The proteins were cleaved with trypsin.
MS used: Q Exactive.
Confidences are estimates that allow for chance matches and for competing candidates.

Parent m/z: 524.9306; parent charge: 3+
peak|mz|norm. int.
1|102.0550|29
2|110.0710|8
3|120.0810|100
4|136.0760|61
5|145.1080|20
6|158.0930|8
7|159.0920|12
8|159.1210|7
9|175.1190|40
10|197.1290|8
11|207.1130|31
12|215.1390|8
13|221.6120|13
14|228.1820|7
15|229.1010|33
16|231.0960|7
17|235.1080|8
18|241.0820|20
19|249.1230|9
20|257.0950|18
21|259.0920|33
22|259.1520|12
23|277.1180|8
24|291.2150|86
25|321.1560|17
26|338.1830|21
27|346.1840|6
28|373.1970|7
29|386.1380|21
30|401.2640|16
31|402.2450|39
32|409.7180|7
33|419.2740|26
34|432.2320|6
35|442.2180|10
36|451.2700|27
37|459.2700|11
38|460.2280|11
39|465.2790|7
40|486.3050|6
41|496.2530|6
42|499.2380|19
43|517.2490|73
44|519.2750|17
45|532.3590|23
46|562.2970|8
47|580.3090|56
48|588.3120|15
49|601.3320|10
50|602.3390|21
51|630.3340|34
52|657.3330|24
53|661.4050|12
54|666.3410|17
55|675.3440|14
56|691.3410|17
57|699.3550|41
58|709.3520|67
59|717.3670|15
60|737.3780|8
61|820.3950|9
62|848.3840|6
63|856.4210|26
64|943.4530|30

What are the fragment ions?
175.1190	y1 +R
338.1830	y2 +Y
451.2700	y3 +L
580.3090	y4 +E
709.3520	y5 +E
856.4210	y6 +F
943.4530	y7 +S
259.1520	b1 +[iTRAQ4plex]-N
373.1970	b2 +N
460.2280	b3 +S
517.2490	b4 +G
630.3340	b5 +L
717.3670	b6 +S
158.0930	y1-NH3
321.1560	y2-NH3
562.2970	y4-H2O
691.3410	y5-H2O
442.2180	b3-H2O
499.2380	b4-H2O
699.3550	b6-H2O
432.2320	a3
602.3390	a5
207.1130	int(SF-CO)
231.0960	int(EE-CO)
235.1080	int(SF)
241.0820	int(EE-H2O)
249.1230	int(FE-CO)
259.0920	int(EE)
277.1180	int(FE)
102.0550	immonium E
120.0810	immonium F
136.0760	immonium Y
145.1080	cleaved tag

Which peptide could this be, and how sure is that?
[iTRAQ4plex]-NNSGLSFEELYR (confidence 99%)

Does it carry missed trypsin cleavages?
No, none.